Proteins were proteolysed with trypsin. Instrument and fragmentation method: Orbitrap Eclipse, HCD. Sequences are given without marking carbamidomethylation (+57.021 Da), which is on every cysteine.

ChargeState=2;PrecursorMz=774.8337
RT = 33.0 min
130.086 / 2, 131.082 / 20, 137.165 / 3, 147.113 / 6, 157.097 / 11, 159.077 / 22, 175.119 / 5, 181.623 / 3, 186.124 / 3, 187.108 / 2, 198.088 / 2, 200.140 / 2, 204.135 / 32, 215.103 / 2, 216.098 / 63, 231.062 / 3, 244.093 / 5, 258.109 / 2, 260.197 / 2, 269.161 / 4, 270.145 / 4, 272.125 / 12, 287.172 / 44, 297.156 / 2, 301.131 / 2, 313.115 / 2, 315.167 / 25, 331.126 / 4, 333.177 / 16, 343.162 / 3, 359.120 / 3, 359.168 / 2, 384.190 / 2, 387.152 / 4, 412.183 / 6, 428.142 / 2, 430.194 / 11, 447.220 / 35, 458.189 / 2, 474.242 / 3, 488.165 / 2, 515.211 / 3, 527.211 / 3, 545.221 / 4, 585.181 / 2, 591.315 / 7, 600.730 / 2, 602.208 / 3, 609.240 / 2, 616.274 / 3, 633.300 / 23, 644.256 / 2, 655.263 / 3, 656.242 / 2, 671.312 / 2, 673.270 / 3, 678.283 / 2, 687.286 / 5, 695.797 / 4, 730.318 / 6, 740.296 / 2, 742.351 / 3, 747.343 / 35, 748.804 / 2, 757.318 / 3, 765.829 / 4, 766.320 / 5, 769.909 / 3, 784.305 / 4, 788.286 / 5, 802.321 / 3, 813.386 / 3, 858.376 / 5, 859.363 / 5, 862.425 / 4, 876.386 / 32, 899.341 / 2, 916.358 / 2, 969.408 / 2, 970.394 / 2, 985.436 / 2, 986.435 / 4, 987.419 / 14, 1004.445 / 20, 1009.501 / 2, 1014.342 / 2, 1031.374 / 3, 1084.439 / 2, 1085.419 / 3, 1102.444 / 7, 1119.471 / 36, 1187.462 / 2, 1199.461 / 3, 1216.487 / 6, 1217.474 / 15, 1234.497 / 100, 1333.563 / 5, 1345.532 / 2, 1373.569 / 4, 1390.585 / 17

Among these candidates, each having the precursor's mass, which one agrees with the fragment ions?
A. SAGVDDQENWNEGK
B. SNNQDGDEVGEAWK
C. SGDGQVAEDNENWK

(A)

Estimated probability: 99%
Interpreted peaks:
130.086  y1-NH3
131.082  a2
147.113  y1
157.097  internal-GV
159.077  b2
186.124  y2-H2O
187.108  y2-NH3
198.088  b3-H2O
204.135  y2
215.103  internal-VD
216.098  b3
231.062  internal-DD
244.093  internal-DQ
258.109  internal-QE
272.125  internal-GVD
287.172  a4
297.156  b4-H2O
301.131  internal-NW
315.167  b4
333.177  y3
343.162  internal-AGVD
359.120  internal-DDQ
387.152  internal-GVDD
412.183  b5-H2O
430.194  b5
447.220  y4
458.189  internal-VDDQ
488.165  internal-DDQE
527.211  b6-H2O
545.221  b6
609.240  y10-NH3++
616.274  y5-NH3
633.300  y5
655.263  b7-H2O
687.286  y12-NH3++
695.797  y12++
730.318  y6-NH3
747.343  y6
765.829  prec-H2O++
766.320  prec-NH3++
784.305  b8-H2O
802.321  b8
858.376  y7-H2O
859.363  y7-NH3
876.386  y7
899.341  b9-NH3
916.358  b9
986.435  y8-H2O
987.419  y8-NH3
1004.445  y8
1084.439  b10-H2O
1085.419  b10-NH3
1102.444  b10
1119.471  y9
1199.461  b11-NH3
1216.487  b11
1217.474  y10-NH3
1234.497  y10
1333.563  y11
1345.532  b12
1373.569  y12-NH3
1390.585  y12
Likely also present: DSRPSQAAGDNQGDEAKEQTFSGGASQDIK/4 at m/z 774.36, with y2 260.197, b3 359.168, b6 671.312, b7 742.351, b8 813.386, y9 862.425, b10 985.436, y10 1009.501